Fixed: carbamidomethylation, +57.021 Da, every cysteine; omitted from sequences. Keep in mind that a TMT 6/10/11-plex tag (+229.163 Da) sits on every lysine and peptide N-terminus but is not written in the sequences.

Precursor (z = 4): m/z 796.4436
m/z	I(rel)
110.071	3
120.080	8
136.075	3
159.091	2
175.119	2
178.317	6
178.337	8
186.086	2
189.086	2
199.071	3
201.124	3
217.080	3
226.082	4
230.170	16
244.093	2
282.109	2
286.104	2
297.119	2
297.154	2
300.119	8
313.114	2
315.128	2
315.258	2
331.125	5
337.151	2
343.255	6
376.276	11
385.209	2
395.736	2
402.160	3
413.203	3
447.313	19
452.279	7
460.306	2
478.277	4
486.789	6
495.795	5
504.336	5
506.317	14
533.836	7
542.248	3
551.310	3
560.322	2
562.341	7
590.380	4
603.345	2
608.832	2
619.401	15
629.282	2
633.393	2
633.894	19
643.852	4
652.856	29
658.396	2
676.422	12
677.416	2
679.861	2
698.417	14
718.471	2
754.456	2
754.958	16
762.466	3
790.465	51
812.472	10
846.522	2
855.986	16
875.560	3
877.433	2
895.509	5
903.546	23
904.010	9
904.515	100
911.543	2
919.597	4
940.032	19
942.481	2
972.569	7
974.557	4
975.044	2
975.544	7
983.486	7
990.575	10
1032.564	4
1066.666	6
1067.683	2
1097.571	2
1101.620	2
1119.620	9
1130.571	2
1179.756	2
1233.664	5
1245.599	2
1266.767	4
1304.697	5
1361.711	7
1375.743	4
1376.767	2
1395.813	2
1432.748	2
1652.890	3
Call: LYIGNLSENAAPSDLESIFKDAK (prob. 0.99)
PTMs: only the fixed ones
Matched intensity: 76%
Bond coverage: 22 of 22
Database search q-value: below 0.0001
Source protein: Insulin-like growth factor 2 mRNA-binding protein 3 (IGF2BP3, O00425)
Protein positions: 4-26
Fragment matches: 120.080: Imm-F; 136.075: Imm-Y; 186.086: NA internal; 189.086: SE-CO internal; 199.071: SE-H2O internal; 201.124: LS internal; 217.080: SE internal; 226.082: EN-H2O internal; 230.170: tag ion; 244.093: EN internal; 282.109: PSD-H2O internal; 297.119: ENA-H2O internal; 300.119: PSD internal; 313.114: SEN-H2O internal; 315.128: ENA internal; 315.258: a1; 331.125: SEN internal; 343.255: b1; 376.276: y1; 402.160: SENA internal; 413.203: PSDL internal; 447.313: y2; 460.306: y4++; 506.317: b2; 533.836: y5++; 542.248: PSDLE internal; 562.341: y3; 590.380: y6++; 603.345: y12+++; 619.401: b3; 633.894: y7++; 676.422: b4; 698.417: y8++; 754.958: y9++; 762.466: a5; 790.465: b5; 812.472: y10++; 855.986: y11++; 875.560: a6; 895.509: y12-H2O++; 903.546: b6; 904.515: y12++; 919.597: y4; 940.032: y13++; 972.569: b7-H2O; 975.544: y14++; 990.575: b7; 1032.564: y15++; 1066.666: y5; 1101.620: b8-H2O; 1119.620: b8; 1179.756: y6; 1233.664: b9; 1304.697: b10; 1375.743: b11; 1395.813: y8

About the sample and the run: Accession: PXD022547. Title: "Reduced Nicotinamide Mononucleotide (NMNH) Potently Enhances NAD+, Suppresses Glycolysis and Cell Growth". The sample analysed here came from Homo sapiens. Recorded for this sample: material: cultured cells. Peptides were generated by digestion with trypsin. Fragmentation: HCD; instrument: Orbitrap Fusion Lumos.